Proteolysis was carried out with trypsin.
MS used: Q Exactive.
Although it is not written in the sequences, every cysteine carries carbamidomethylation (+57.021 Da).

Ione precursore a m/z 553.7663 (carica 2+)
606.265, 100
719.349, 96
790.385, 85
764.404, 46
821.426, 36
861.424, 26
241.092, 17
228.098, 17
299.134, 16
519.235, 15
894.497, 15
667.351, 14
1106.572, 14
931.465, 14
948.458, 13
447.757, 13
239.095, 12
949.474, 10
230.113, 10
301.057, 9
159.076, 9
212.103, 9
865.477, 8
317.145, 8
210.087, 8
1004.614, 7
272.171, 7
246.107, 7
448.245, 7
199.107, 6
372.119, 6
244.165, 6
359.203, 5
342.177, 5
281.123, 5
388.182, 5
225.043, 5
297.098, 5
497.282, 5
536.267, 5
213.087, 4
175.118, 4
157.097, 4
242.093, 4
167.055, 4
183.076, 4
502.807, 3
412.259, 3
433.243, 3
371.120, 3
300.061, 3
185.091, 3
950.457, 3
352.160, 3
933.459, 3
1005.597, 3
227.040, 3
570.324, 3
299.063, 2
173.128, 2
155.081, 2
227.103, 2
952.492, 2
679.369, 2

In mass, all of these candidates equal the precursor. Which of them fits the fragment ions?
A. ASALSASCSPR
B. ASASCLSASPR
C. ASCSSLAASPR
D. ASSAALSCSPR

D, namely ASSAALSCSPR.

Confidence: 99%
Peak assignments: 157.097 is internal-SP-CO, 159.076 is b2, 175.118 is y1, 185.091 is internal-SP, 212.103 is internal-SAA-H2O, 228.098 is b3-H2O, 230.113 is internal-SAA, 246.107 is b3, 272.171 is y2, 299.134 is b4-H2O, 317.145 is b4, 342.177 is y3-NH3, 359.203 is y3, 388.182 is b5, 519.235 is y4, 606.265 is y5, 719.349 is y6, 790.385 is y7, 861.424 is y8, 948.458 is y9